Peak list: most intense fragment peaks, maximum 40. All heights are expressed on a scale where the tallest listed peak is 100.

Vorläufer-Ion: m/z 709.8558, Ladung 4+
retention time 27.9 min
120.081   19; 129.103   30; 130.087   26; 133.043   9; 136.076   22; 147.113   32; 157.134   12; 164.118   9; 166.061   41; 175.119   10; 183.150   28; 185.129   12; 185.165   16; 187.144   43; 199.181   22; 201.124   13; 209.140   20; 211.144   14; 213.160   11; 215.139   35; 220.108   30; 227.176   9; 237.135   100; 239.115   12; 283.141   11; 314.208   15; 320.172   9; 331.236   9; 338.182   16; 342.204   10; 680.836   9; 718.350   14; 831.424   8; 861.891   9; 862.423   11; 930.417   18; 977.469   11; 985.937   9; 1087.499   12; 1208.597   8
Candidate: VHTIVISVQHDEEVC[Carbamidomethyl]LDEMRDALK
Estimated confidence: 0.90
Molecular formula: C120H198N34O41S2; Mass error: +1.6 ppm; Intensity explained: 43%; Backbone bonds with an ion: 8 of 23; From protein: S-adenosylmethionine synthase isoform type-2 (MAT2A, P31153); Observed mass: 2835.394 Da; Order not shown by the fragments: V1-H2, I4-I6, S7-Q9, D11-L16, D17-D21, A22-L23
Ion assignments: {"237.135": "b2", "147.113": "y1", "129.103": "y1-H2O", "130.087": "y1-NH3", "209.140": "a2", "930.417": "y15(2+)", "338.182": "b3", "314.208": "y3-NH3", "1087.499": "y18(2+)", "977.469": "y8", "320.172": "b3-H2O", "133.043": "imm(C(cam))", "331.236": "y3", "861.891": "y14(2+)", "985.937": "y16-NH3(2+)"}

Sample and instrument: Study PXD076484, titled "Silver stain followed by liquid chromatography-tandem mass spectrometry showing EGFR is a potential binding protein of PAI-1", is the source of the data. The sample is from Homo sapiens. The proteins underwent trypsin digestion. Acquired on Q Exactive Plus with HCD.